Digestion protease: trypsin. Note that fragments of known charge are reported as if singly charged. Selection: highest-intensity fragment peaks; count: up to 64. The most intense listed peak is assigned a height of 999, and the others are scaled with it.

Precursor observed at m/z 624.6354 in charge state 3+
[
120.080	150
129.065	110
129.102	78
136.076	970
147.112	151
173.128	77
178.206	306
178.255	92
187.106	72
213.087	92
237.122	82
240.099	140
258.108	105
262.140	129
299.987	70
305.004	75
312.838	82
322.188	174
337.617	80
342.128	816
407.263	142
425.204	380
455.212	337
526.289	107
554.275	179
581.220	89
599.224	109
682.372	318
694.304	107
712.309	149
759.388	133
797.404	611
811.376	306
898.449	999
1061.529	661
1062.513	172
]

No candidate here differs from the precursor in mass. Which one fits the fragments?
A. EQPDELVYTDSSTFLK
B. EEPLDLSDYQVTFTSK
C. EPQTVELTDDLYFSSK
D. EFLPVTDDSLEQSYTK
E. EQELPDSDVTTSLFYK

A
b and y ions with a match: 10 for A, 2 for B, 3 for C, 1 for D and 3 for E.

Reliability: 99%
Fragment matches:
898.449	y8
136.076	immonium Y
342.128	internal PDE
1061.529	y9
797.404	y7
455.212	internal PDEL
682.372	y6
811.376	b7
147.112	y1
120.080	immonium F
712.309	b6
407.263	y3
240.099	b2-H2O
599.224	b5
694.304	b6-H2O
258.108	b2
213.087	internal PD
581.220	b5-H2O
129.102	y1-H2O